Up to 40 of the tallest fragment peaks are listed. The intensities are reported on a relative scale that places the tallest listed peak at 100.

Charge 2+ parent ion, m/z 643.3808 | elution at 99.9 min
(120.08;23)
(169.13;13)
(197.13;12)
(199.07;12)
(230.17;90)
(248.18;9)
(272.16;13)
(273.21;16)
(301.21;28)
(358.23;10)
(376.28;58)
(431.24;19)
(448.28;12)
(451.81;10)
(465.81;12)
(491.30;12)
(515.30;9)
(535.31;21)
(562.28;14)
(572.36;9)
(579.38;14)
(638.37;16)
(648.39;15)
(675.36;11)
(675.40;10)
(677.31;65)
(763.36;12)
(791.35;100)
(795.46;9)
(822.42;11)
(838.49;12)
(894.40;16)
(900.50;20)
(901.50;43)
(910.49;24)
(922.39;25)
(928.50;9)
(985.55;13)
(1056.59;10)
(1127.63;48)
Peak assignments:
| m/z | ion |
|---|---|
| 376.28 | y1 |
| 491.30 | y2 |
| 638.37 | y3 |
| 838.49 | y5 |
| 985.55 | y6 |
| 301.21 | b1 |
| 448.28 | b2 |
| 535.31 | b3 |
| 648.39 | b4 |
| 795.46 | b5 |
| 910.49 | b6 |
| 273.21 | a1 |
| 120.08 | F immonium |
| 230.17 | intact tag |
Rank 1: (tmt)-AFSLFDK(tmt), probability 0.99
Modified residues: a TMT 6/10/11-plex tag on the N-terminus and a TMT 6/10/11-plex tag on K7; Molecular formula: C56[13C]8H98N10[15N]2O15; Error: -1.0 ppm; Explained intensity: 39%; Cleavages seen: 6 of 6; Measured neutral mass: 1284.747 Da; Order taken from the database: none

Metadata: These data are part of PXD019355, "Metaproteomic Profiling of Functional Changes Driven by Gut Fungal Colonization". The sample was sourced from Mus musculus. Proteolytic enzyme: trypsin. The measurements used Orbitrap Fusion Lumos as the mass spectrometer and HCD for fragmentation.